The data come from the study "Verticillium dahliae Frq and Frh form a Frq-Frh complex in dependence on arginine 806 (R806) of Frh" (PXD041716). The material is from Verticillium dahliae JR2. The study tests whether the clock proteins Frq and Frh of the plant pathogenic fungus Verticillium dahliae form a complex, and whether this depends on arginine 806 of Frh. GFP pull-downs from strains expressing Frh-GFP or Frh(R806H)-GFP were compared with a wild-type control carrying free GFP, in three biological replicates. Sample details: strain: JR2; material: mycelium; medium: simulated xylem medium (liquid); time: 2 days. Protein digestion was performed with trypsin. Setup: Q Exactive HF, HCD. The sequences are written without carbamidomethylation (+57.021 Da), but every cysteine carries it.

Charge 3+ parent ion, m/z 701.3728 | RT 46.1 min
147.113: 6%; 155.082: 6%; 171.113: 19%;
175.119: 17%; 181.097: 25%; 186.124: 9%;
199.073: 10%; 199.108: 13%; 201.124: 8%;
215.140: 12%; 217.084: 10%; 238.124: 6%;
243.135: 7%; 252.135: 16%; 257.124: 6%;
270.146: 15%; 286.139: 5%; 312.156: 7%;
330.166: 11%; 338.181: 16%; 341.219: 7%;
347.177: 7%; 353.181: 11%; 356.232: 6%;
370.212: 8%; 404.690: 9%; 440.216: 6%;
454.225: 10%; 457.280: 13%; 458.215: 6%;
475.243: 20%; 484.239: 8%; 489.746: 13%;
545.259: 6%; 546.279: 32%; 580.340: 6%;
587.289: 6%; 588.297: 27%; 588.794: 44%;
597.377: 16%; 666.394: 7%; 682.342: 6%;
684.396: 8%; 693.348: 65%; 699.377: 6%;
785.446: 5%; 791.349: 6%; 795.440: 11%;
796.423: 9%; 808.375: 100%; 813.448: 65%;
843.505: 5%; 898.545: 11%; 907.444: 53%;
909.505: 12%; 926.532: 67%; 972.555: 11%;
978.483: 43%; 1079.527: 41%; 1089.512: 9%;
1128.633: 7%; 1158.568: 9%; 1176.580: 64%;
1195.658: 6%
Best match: KVQQLSELPTAVDFAHYR
Reliability: 99%
Elemental formula: C95H148N26O28
Calculated monoisotopic mass: 2101.0956 Da
Error: +0.4 ppm
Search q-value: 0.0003
From protein: ATP synthase subunit d, mitochondrial (BJF96_g8769, A0A2J8CPM4)
Protein positions: 42-59
Neutral mass: 2101.097 Da
Order not shown by the fragments: K1-Q3, Q4-L5, S6-E7
Explained peaks: y6 at 808.38, b8 at 926.53, y5 at 693.35, b7 at 813.45, y10 at 1176.58, y7 at 907.44, y10^2 at 588.79, y8 at 978.48, y9 at 1079.53, y4 at 546.28, PT-18 internal at 181.10, y3 at 475.24, AV internal at 171.11, y1 at 175.12, b5 at 597.38, PTA-18 internal at 252.14, y2 at 338.18, PTA internal at 270.15, PT internal at 199.11, y8^2 at 489.75, b8-17 at 909.51, EL-28 internal at 215.14, LSE internal at 330.17, b7-18 at 795.44, SE-18 internal at 199.07, SE internal at 217.08, y7^2 at 454.23, y10-18 at 1158.57, b7-17 at 796.42, y6^2 at 404.69, PTAVD internal at 484.24, LS internal at 201.12, QQL internal at 370.21, y5^2 at 347.18, b6-18 at 666.39, LSE-18 internal at 312.16, EL internal at 243.14, y6-17 at 791.35, b3 at 356.23, y3^2 at 238.12, b5-17 at 580.34, y3-17 at 458.22, QQ internal at 257.12, AVD internal at 286.14